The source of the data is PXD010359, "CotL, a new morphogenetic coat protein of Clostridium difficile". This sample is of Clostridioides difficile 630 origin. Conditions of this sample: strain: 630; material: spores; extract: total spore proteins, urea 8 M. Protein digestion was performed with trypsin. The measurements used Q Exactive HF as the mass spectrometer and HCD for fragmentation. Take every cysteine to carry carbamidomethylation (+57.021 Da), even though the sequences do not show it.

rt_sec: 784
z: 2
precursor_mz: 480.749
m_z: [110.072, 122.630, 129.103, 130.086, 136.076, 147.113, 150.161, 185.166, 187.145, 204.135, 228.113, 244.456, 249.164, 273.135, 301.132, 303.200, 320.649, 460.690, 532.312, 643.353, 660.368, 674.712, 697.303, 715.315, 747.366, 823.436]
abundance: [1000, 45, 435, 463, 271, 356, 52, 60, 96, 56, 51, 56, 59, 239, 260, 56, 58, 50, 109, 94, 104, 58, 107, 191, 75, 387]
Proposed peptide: HYQGATGVK (confident, 99%)
Modifications: none
Calculated mass: 959.4825 Da
Bond coverage: 6 of 8
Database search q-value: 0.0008
Source protein: serine-type D-Ala-D-Ala carboxypeptidase (dacF, Q18BF4)
Protein's organism: Clostridioides difficile
Measured neutral mass: 959.483 Da
Peak labels: imm(H) = 110.07 | y1-NH3 = 130.09 | y1-H2O = 129.10 | y8 = 823.44 | y1 = 147.11 | imm(Y) = 136.08 | b2 = 301.13 | a2 = 273.14 | b7 = 715.32 | y6 = 532.31 | b7-H2O = 697.30 | y7 = 660.37 | y7-NH3 = 643.35 | b6-H2O²⁺ = 320.65 | y3 = 303.20